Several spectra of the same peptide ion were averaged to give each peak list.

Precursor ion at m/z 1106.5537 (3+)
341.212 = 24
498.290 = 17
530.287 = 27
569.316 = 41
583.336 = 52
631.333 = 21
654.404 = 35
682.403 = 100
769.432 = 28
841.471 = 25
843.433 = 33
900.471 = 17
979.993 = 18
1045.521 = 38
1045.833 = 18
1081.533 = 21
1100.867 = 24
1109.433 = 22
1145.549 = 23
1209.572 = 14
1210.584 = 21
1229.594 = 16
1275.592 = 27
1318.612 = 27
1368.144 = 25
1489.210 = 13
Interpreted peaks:
y_5	530.29
y_6 +T	631.33
y_8 +PL	841.47
y_22++	1209.57
y_24++ +SM	1318.61
y_25++ +V	1368.14
y_27++ +EL	1489.21
b_4	341.21
b_6 +EL	583.34
b_7 +V	682.40
b_8 +S	769.43
b_9 +M	900.47
b_12 +EEA	1229.59
a_7	654.40
prec-NH3+++	1100.87
Rank 1: AIGVELVSMEEAMTTADFISLHMPLTPATNK (fairly high)
Matched intensity: 62%
Order not fixed by the main ion series: A1-V4, E5-L6, E10-A12, M13-M23, P24-L25, P27-K31

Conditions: Sample species: Zea mays. Frag. method: CID.